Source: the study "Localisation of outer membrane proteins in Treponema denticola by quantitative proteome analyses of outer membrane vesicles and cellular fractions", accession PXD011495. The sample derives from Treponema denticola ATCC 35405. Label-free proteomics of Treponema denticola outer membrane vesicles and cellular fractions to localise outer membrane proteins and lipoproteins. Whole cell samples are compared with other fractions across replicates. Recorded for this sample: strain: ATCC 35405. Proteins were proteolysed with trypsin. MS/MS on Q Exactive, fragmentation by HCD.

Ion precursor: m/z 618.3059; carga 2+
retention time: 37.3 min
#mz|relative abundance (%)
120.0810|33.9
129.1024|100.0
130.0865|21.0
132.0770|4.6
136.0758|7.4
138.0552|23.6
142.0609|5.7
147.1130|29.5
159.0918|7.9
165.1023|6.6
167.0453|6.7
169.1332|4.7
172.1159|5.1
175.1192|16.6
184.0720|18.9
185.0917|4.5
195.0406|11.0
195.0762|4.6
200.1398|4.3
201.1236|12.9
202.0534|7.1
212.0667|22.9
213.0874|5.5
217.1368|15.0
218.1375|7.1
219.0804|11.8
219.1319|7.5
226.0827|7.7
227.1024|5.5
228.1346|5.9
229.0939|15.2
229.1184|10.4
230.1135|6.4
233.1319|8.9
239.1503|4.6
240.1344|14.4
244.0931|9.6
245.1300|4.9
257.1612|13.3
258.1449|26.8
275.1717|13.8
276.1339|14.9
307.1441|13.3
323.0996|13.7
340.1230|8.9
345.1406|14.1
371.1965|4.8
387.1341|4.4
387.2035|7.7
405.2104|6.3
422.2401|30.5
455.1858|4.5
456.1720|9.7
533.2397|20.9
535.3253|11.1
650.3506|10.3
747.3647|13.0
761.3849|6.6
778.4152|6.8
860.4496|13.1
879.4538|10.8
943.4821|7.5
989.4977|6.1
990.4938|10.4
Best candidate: NNQTQDIFQK (near certain)
Mods: none; Cleavages seen: 8 of 9; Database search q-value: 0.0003; Measured neutral mass: 1234.597 Da
Assignments:
120.0810  F immonium
129.1024  y1-H2O
130.0865  y1-NH3
147.1130  y1
212.0667  b2-NH3
229.0939  b2
257.1612  y2-H2O
258.1449  y2-NH3
275.1717  y2
340.1230  b3-NH3
345.1406  internal TQD
405.2104  y3-NH3
422.2401  y3
535.3253  y4
650.3506  y5
761.3849  y6-NH3
778.4152  y6
879.4538  y7
989.4977  y8-H2O
990.4938  y8-NH3